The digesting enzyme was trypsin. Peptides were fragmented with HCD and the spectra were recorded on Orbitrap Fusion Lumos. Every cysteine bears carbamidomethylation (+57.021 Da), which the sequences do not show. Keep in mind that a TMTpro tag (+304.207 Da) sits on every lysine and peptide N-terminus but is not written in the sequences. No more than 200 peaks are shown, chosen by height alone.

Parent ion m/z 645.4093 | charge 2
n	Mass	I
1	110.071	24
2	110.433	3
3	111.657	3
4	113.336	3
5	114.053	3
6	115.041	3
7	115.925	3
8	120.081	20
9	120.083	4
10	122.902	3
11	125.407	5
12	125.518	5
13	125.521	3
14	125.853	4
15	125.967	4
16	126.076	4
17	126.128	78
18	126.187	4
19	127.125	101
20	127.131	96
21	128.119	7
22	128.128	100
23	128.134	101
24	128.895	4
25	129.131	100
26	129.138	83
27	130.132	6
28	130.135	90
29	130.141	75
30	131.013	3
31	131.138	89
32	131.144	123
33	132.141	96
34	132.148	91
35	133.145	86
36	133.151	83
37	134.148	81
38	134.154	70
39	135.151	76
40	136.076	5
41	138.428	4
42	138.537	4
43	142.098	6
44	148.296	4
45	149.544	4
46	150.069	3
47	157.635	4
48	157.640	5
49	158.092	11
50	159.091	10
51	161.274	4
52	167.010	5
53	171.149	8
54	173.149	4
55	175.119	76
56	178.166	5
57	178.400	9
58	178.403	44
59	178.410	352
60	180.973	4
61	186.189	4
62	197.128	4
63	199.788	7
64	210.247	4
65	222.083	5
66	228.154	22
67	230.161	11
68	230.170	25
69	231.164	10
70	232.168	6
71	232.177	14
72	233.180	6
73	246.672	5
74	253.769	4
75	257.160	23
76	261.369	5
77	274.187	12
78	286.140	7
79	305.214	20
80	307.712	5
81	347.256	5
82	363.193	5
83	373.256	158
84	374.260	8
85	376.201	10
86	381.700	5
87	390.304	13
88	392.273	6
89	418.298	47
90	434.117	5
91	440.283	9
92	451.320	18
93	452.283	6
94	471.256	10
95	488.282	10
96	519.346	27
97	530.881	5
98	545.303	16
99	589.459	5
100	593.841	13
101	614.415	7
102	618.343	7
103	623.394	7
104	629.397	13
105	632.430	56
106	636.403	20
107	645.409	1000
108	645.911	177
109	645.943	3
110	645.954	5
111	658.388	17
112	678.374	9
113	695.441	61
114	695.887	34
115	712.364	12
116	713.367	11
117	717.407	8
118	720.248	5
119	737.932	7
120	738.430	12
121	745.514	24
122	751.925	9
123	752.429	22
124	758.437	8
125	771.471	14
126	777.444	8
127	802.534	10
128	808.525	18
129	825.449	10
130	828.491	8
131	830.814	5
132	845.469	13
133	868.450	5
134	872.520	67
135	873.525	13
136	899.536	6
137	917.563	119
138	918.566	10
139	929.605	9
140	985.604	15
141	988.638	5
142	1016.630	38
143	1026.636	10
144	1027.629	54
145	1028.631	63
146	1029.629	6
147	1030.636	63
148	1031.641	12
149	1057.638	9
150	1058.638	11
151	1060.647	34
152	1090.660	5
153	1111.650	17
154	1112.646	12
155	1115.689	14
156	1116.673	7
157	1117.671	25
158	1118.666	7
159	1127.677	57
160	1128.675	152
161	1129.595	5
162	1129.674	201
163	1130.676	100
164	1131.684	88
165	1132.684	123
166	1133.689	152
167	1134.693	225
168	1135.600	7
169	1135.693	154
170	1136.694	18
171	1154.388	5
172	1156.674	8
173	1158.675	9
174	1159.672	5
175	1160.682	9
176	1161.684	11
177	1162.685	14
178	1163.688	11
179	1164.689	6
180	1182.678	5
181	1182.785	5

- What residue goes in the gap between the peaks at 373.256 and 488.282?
  Subtraction gives 115.026, which matches the residue mass of aspartate (D) (115.027).

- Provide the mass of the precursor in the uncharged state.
  Computed: 1288.804 Da. Method: (m/z − 1.00728) × 2.

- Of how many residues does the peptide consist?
  A total of 9 residues.

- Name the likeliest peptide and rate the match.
  LTLLGDVVR, very strong

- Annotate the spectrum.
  {"645.409": "precursor++", "645.911": "precursor++ iso1", "373.256": "y3", "131.144": "tag reporter", "917.563": "b6", "128.134": "tag reporter", "127.125": "tag reporter", "128.128": "tag reporter", "129.131": "tag reporter", "127.131": "tag reporter", "132.141": "tag reporter", "132.148": "tag reporter", "130.135": "tag reporter", "131.138": "tag reporter", "133.145": "tag reporter", "133.151": "tag reporter", "129.138": "tag reporter", "134.148": "tag reporter", "126.128": "tag reporter", "135.151": "tag reporter", "175.119": "y1", "130.141": "tag reporter", "134.154": "tag reporter", "872.520": "y8", "632.430": "b3", "418.298": "b1", "1016.630": "b7", "519.346": "b2", "745.514": "b4", "257.160": "y2-NH3", "636.403": "precursor-H2O++", "305.214": "whole tag", "658.388": "y6", "545.303": "y5", "1115.689": "b8", "771.471": "y7", "873.525": "y8 iso1", "390.304": "a1", "274.187": "y2", "158.092": "y1-NH3", "471.256": "y4-NH3", "802.534": "b5", "488.282": "y4", "918.566": "b6 iso1", "374.260": "y3 iso1", "286.140": "int LGD", "614.415": "b3-H2O", "130.132": "tag reporter", "988.638": "a7"}

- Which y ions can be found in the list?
  y1, y2, y3, y4, y5, y6, y7 and y8.

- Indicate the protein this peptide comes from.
  Signal-induced proliferation-associated protein 1 (SIPA1, Q96FS4), residues 364 to 372.

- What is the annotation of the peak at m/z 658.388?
  That peak, m/z 658.388, is y6: the last 6 residues (LGDVVR), charge 1+.